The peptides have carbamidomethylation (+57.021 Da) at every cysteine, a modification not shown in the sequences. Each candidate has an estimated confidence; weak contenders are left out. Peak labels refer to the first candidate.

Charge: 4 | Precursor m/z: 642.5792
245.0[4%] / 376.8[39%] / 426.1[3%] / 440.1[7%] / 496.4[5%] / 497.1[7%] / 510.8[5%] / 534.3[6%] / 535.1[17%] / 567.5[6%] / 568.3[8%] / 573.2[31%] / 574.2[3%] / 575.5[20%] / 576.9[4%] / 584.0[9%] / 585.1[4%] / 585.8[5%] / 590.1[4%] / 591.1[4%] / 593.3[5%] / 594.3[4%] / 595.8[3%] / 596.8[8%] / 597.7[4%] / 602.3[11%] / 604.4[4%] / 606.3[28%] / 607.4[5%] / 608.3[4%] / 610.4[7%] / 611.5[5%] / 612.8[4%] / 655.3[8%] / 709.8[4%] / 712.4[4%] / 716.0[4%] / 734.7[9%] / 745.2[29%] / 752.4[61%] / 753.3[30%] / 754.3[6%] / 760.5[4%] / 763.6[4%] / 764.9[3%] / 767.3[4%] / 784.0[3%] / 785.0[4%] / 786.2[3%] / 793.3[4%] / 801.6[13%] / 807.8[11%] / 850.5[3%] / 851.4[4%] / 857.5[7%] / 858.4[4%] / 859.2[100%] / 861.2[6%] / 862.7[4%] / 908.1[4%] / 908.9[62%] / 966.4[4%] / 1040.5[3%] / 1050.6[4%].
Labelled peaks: y4 (568.3), y5 +S (655.3), y6 +P (752.4), y6 2+ (376.8), y7 +V (851.4), y8 +D (966.4), b10 2+ (575.5), b13 2+ +QPN (745.2), b14 2+ +I (801.6), b15 2+ +D (859.2), b15 3+ (573.2), b16 2+ +V (908.9), b21 3+ (807.8), b6-NH3 or b16 3+ (606.3), y6 13C (753.3)
Ranking:
- ARPSPNRIQEQPNIDVPSTRYE	99%
Chemical formula: C109H175N35O37 | Calculated mass: 2566.2888 Da | Error: -0.4 ppm | Share of listed intensity explained: 65% | Bond coverage: 8 of 21 | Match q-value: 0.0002 | Protein: Protein transport protein sec1 (sec1, O94590) | Organism: Schizosaccharomyces pombe | Neutral mass: 2566.288 Da

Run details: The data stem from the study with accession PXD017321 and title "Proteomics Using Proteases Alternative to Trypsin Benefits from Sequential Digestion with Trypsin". Species of origin: Schizosaccharomyces pombe OY26. Recorded for this sample: strain: oy26; material: whole cell lysate; extract: in-gel digest with GluC. Protease for the digest: Glu-C. Spectra were recorded on LTQ Orbitrap Elite using CID fragmentation. Low-resolution MS/MS; allow 0.5 m/z on fragment masses.